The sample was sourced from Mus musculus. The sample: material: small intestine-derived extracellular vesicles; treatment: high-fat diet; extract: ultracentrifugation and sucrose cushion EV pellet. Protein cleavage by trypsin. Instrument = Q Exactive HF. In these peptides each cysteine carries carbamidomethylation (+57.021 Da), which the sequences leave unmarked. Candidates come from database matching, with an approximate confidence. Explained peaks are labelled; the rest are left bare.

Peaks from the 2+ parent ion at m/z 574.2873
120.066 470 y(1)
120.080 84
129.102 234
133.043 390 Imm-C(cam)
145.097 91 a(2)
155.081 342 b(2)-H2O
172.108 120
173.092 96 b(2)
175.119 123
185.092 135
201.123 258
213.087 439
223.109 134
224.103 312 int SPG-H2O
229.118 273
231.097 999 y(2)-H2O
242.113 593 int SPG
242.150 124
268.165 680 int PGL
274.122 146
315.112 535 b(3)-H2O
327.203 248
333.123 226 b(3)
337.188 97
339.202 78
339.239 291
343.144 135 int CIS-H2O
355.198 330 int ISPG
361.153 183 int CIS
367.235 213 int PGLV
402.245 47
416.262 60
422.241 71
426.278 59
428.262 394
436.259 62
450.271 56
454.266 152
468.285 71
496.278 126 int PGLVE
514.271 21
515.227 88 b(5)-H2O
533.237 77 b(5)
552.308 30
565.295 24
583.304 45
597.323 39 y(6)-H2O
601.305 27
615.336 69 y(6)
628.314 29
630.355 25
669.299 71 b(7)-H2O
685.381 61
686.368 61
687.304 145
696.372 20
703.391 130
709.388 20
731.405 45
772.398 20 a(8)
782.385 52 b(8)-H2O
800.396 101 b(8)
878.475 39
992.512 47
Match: ATCISPGLVET (almost certain)
Modified residues: only the fixed ones | Calculated monoisotopic mass: 1146.5591 Da | Precursor mass error: +0.8 ppm | Bonds covered: 5 of 10 | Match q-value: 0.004 | Taxon: Mus musculus | Observed mass: 1146.560 Da